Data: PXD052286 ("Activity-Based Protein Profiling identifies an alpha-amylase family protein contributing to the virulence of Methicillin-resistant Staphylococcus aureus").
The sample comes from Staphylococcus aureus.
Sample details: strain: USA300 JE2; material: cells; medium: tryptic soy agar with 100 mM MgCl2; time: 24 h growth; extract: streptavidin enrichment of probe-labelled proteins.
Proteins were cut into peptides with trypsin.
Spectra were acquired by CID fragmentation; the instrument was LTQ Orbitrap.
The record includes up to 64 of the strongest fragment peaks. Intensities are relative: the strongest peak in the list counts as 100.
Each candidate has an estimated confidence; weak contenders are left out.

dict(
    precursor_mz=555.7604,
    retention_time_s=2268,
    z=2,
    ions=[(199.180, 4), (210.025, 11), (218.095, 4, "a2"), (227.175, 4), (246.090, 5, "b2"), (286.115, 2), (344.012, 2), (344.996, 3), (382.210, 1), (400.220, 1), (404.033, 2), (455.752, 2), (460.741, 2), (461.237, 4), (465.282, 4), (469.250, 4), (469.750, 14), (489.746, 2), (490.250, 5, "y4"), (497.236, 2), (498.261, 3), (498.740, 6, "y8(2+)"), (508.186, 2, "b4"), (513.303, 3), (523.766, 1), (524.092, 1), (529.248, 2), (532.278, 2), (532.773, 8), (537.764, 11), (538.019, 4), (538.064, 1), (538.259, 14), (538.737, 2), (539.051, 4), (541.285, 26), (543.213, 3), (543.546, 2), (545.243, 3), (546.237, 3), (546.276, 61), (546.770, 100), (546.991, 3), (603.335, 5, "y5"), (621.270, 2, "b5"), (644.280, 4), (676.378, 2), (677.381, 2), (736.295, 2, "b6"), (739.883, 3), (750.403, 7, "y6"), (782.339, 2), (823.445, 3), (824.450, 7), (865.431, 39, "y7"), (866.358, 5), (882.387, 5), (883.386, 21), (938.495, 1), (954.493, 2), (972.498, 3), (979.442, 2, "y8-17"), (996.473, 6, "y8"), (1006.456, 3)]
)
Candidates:
1. NMDFLDIDK [0.99]
Modified residues: none; Chemical formula: C48H75N11O17S; Calculated mass: 1109.5063 Da; Matched intensity: 18%; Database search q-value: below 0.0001